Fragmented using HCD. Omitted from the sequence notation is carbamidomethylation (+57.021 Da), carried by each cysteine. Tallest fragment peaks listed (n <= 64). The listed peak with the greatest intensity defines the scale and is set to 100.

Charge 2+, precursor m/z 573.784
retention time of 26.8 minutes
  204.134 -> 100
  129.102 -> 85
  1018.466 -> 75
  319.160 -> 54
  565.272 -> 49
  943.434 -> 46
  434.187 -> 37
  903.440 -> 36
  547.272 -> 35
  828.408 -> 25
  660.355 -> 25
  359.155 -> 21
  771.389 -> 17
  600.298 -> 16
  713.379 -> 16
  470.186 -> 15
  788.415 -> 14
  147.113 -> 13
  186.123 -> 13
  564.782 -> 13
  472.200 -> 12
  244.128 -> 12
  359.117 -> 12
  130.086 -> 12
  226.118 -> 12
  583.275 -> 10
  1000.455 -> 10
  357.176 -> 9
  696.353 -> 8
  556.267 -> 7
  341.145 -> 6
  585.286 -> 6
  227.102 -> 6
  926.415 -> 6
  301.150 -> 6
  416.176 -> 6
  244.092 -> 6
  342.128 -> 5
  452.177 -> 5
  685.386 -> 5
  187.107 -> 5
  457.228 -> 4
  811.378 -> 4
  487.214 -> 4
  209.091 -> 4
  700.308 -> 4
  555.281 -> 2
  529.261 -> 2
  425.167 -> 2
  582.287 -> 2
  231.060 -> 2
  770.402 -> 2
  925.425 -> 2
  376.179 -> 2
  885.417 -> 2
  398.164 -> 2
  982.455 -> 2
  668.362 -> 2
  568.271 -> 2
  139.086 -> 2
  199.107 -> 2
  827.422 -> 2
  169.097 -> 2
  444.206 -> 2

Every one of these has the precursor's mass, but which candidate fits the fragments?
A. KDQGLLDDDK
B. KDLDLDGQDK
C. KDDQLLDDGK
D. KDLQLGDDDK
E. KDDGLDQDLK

(C)
Ion types: b and y; matched: 7 for A, 6 for B, 17 for C, 7 for D and 9 for E.

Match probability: 0.99
Peak annotations:
147.113 → y1 +K
204.134 → y2 +G
319.160 → y3 +D
434.187 → y4 +D
547.272 → y5 +L
660.355 → y6 +L
788.415 → y7 +Q
903.440 → y8 +D
1018.466 → y9 +D
244.128 → b2 +KD
359.155 → b3 +D
487.214 → b4 +Q
600.298 → b5 +L
713.379 → b6 +L
828.408 → b7 +D
943.434 → b8 +D
1000.455 → b9 +G
129.102 → y1-H2O
130.086 → y1-NH3
186.123 → y2-H2O
187.107 → y2-NH3
301.150 → y3-H2O
416.176 → y4-H2O
529.261 → y5-H2O
770.402 → y7-H2O
771.389 → y7-NH3
226.118 → b2-H2O
227.102 → b2-NH3
341.145 → b3-H2O
342.128 → b3-NH3
470.186 → b4-NH3
582.287 → b5-H2O
583.275 → b5-NH3
696.353 → b6-NH3
811.378 → b7-NH3
925.425 → b8-H2O
926.415 → b8-NH3
685.386 → a6
564.782 → p-H2O^2+
565.272 → p-NH3^2+
231.060 → int DD
244.092 → int DQ
357.176 → int DQL
359.117 → int DDQ
457.228 → int LLDD
472.200 → int DDQL